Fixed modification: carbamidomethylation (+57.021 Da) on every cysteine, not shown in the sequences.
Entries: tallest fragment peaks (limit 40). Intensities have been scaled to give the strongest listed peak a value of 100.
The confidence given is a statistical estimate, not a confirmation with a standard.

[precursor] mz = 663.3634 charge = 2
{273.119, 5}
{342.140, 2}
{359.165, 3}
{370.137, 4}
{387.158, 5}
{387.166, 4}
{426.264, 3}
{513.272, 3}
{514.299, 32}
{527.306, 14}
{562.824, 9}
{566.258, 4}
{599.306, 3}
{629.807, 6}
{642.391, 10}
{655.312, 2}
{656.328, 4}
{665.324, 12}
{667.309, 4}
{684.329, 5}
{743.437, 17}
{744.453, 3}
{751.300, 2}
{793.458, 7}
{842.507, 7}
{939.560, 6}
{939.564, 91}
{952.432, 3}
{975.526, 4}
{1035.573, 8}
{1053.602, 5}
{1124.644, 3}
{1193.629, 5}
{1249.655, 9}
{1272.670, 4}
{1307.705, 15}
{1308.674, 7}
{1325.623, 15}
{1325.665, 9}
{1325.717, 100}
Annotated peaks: 514.299 = y5, 642.391 = y6 +K, 743.437 = y7 +T, 842.507 = y8 +V, 939.564 = y9 +P, 1053.602 = y10 +N, 527.306 = y10++, 1124.644 = y11 +A, 562.824 = y11++, 273.119 = b3 +SNA, 387.166 = b4 +N, 684.329 = b7 +PVT, 370.137 = b4-NH3, 566.258 = b6-NH3, 667.309 = b7-NH3, 359.165 = a4, 1325.717 = prec
Likeliest peptide: SNANPVTKPAAQK (very high)
Modifications: none
Theoretical neutral mass: 1324.7099 Da
Error: +1.8 ppm
Share of listed intensity explained: 70%
Cleavages seen: 7 of 12
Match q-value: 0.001
Measured neutral mass: 1324.712 Da
Termini: one end was not made by the enzyme
Order not fixed by the main ion series: S1-N2, P9-K13

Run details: Organism(s): Chryseobacterium nematophagum. Sample conditions: material: culture supernatant (secreted proteins); time: overnight culture; extract: TCA precipitation. The sample was digested using trypsin. MS used: timsTOF HT.